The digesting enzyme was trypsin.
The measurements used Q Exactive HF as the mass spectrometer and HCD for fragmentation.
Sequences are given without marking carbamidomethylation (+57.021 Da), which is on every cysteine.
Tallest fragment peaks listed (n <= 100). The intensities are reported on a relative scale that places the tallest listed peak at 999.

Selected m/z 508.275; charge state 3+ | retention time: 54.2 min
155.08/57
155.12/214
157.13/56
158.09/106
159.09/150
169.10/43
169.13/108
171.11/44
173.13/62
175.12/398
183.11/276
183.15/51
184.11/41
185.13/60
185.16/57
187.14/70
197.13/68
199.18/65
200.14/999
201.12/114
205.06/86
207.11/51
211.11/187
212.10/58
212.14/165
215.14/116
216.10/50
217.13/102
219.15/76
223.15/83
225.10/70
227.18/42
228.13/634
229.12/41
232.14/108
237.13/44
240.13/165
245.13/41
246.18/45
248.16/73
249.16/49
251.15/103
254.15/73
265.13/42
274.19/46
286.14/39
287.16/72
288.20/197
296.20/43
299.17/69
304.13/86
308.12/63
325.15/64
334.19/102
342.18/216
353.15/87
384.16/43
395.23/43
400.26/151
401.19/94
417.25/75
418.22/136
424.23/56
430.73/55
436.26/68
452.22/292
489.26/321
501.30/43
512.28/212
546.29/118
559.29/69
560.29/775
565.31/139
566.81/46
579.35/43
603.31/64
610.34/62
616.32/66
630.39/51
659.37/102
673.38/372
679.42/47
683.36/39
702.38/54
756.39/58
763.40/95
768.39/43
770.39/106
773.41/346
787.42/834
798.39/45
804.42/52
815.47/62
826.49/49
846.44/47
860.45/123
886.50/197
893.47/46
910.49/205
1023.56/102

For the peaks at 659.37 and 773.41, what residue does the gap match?
Observed 114.04, residue mass 114.04, matched to asparagine (N).

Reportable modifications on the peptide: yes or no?
Yes, specifically oxidation on M1.

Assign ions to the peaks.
{"y1": 175.12, "y2": 288.20, "y3": 417.25, "y4": 546.29, "y5": 659.37, "y6": 773.41, "y7": 886.50, "y8": 1023.56, "y8^2": 512.28, "y10^2": 610.34, "b2": 205.06, "b3": 304.13, "y1-17": 158.09, "y6-17": 756.39, "b3-64": 240.13, "b5-64": 436.26, "int. GVP": 254.15, "int. VPV": 296.20, "int. PVH": 334.19}

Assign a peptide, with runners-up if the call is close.
- M[+15.9949]GVPVHINIEEIR (very strong)

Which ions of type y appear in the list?
y1, y2, y3, y4, y5, y6, y7, y8 and y10.